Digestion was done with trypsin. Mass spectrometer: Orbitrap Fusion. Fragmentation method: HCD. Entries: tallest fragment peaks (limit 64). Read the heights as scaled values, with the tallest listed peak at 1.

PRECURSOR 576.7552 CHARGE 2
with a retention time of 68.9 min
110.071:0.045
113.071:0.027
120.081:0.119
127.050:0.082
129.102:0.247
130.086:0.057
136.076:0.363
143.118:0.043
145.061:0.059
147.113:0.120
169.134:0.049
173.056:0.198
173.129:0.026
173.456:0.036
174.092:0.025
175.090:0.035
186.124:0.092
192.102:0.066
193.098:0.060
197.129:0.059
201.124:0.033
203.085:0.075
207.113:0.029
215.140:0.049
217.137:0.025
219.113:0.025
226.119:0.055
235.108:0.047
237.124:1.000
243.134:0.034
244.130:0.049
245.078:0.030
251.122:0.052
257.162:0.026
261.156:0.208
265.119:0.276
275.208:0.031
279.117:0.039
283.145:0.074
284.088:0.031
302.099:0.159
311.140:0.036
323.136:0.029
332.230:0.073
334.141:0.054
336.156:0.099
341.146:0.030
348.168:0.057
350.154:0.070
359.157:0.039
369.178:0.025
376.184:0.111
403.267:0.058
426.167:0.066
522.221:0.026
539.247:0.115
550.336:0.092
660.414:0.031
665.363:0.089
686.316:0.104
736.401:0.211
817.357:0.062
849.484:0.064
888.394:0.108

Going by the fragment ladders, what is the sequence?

Precursor at m/z 576.7552 and 2+, hence neutral mass 1151.496 Da.

y series, read from the C-terminus, starting from water plus a proton (19.018):
y1 147.113: +128.095 = K
y2 261.156: +114.043 = N
y3 376.184: +115.028 = D
y4 539.247: +163.063 = Y
y5 686.316: +147.069 = F
y6 817.357: +131.041 = M
y7 888.394: +71.037 = A
How far from the last y ion to MH+? 264.11 = perhaps T + Y (order unknown)

In the b series, reading runs from the N-terminus and begins at a proton (1.007):
b2 265.119: +264.112 = perhaps T + Y (order unknown)
b3 336.156: +71.037 = A

These singly charged ions give only part of the sequence: {264.112}AMFYDNK.

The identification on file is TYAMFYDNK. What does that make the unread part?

264.112 = TY (calculated 264.111)
Its calculated mass is 1151.496 Da, and the precursor gives 1151.496.

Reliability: almost certain
Assignments:
237.12: a2
136.08: immonium Y
265.12: b2
129.10: y1-H2O
261.16: y2
147.11: y1
120.08: immonium F
539.25: y4
376.18: y3
888.39: y7
686.32: y5
336.16: b3
203.09: int(AM)
283.15: int(FY-CO)
350.15: int(AMF)
426.17: int(FYD)
817.36: y6
130.09: y1-NH3
251.12: int(MF-CO)
244.13: y2-NH3
235.11: int(YA)
359.16: y3-NH3
279.12: int(MF)
311.14: int(FY)
175.09: int(AM-CO)
207.11: int(YA-CO)
522.22: y4-NH3